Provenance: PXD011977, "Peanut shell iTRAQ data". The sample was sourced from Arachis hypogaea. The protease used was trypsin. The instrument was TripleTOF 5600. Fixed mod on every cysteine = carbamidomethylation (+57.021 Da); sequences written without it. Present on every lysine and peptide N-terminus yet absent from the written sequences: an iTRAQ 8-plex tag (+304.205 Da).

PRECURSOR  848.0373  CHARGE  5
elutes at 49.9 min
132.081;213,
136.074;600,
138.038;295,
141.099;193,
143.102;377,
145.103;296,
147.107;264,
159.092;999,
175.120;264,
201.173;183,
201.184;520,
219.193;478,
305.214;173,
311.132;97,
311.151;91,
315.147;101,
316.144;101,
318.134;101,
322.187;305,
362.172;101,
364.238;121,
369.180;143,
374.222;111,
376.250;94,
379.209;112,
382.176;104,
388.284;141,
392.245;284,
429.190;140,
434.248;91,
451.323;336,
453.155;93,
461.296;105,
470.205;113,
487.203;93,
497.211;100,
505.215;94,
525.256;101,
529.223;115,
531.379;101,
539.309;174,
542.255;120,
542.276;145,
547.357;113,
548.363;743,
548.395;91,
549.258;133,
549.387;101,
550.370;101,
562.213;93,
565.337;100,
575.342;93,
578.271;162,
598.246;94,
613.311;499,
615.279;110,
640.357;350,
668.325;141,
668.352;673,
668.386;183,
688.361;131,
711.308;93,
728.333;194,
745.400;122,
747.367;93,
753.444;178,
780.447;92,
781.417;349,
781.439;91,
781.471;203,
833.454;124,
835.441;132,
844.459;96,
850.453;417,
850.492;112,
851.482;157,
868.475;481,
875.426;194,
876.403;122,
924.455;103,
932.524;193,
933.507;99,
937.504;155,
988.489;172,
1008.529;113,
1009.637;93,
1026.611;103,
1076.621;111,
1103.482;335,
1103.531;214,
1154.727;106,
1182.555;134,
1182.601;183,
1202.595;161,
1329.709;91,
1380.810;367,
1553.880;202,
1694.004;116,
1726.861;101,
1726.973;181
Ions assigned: y1 at 451.323, y2 at 548.363, y5 at 1154.727, y7 at 1380.810, y11 at 1726.973, y12(2+) at 937.504, b1 at 392.245, b2 at 539.309, b3 at 668.352, b4 at 781.439, b5 at 868.475, b7 at 1182.601, b5-18 at 850.453, a3 at 640.357, a4 at 753.444, imm(Y) at 136.074, imm(W) at 159.092
Proposed peptides: {"SFELSWQFYGDNVGDTVLFGDSSPESSKPK": "90%"}
Mods: only the fixed ones | Matched intensity: 33% | Bond coverage: 12 of 29 | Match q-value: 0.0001 | Source protein: monodehydroascorbate reductase (NADH) (Ahy_A02g005596, A0A445E7N6) | Taxon: Arachis hypogaea | Order not fixed by the main ion series: W6-Q7, F8-L18, G20-S23, P24-E25, S26-K28